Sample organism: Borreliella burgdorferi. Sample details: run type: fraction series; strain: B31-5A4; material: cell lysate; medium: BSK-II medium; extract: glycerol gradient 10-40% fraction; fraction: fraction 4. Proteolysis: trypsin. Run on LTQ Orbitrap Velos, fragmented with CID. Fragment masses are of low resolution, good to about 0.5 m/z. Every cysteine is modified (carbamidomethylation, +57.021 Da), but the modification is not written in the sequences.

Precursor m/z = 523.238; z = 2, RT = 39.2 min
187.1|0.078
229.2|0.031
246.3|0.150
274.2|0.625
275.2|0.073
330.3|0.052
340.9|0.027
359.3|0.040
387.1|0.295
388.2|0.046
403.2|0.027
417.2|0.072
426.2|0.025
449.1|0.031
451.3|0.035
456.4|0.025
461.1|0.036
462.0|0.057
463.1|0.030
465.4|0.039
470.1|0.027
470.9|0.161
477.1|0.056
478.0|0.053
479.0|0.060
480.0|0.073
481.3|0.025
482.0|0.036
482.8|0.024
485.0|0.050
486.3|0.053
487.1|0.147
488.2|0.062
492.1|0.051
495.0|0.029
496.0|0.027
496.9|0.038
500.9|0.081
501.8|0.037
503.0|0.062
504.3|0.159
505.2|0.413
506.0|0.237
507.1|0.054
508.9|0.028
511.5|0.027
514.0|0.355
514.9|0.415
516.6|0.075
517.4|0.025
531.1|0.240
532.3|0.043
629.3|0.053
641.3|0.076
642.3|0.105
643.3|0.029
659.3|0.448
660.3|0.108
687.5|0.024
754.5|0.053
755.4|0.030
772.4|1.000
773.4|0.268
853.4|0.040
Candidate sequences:
  SWIQNSHSS: 0.99
Modified residues: none; Calculated mass: 1044.4625 Da; Explained intensity: 57%; Cleavages seen: 5 of 8; Protein match: Glycerol kinase (glpK, O51257); Residues: 493-501; Organism: Borreliella burgdorferi
What each peak is:
246.3  a2
274.2  b2
359.3  a3
387.1  b3
388.2  b3 M+1
417.2  y4
470.9  b8++ or y8-H2O++
514.0  prec-H2O++
531.1  y5
532.3  y5 M+1
629.3  b5
641.3  y6-H2O
642.3  y6-NH3
643.3  y6-NH3 M+1
659.3  y6
660.3  y6 M+1
772.4  y7
773.4  y7 M+1
853.4  b7